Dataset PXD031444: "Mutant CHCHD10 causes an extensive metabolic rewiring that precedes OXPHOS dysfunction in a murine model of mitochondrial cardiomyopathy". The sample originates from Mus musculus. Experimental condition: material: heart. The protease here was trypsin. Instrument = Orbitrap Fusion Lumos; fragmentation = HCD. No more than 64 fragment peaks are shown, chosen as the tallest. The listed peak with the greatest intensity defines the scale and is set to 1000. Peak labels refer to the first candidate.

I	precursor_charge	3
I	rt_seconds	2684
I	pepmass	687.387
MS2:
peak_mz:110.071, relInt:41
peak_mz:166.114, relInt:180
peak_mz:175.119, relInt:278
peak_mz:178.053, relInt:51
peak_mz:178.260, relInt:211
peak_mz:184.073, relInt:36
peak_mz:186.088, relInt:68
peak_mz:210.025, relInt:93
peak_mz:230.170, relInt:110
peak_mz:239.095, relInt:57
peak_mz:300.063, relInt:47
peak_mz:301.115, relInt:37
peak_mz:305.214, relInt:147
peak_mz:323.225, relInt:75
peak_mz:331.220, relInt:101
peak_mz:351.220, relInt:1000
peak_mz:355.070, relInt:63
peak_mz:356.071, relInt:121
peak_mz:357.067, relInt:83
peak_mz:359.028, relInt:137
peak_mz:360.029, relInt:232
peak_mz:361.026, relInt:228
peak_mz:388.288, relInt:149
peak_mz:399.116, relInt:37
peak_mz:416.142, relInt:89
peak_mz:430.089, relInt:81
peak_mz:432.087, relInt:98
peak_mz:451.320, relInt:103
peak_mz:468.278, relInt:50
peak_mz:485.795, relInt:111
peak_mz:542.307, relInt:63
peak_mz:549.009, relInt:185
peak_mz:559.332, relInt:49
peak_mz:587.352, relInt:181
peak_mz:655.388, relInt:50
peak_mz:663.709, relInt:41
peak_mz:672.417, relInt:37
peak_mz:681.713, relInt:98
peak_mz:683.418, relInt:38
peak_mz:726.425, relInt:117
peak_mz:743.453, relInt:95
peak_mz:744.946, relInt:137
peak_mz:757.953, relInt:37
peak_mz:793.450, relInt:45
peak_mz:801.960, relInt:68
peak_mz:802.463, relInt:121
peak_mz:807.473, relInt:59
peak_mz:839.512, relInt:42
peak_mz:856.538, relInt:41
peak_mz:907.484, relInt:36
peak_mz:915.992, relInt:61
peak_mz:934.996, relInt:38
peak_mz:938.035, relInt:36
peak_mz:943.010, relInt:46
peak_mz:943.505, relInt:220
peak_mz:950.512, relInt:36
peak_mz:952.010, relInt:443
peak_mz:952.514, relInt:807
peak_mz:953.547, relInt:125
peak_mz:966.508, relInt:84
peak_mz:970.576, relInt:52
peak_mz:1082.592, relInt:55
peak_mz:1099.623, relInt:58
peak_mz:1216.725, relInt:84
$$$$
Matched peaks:
175.119 y1
331.220 y2
166.114 y2^2
559.332 y4
672.417 y5
743.453 y6
856.538 y7
970.576 y8
485.795 y8^2
1099.623 y9
587.352 y12^3
938.035 y13^2
663.709 y14^3
186.088 b2
301.115 b3
416.142 b4
542.307 y4-17
655.388 y5-17
726.425 y6-17
839.512 y7-17
953.547 y8-17
1082.592 y9-17
757.953 y10-17^2
399.116 b4-17
681.713 precursor-17^3
305.214 tag ion
Proposed peptide: ANDDLK(tmtpro)ENIAIVERR
Match confidence: 0.99
Also possible: none
Mods: a TMTpro tag on K6; Molecular formula: C81[13C]7H151N25[15N]2O29; Calculated monoisotopic mass: 2059.1347 Da; Explained intensity: 29%; Bonds covered: 12 of 14; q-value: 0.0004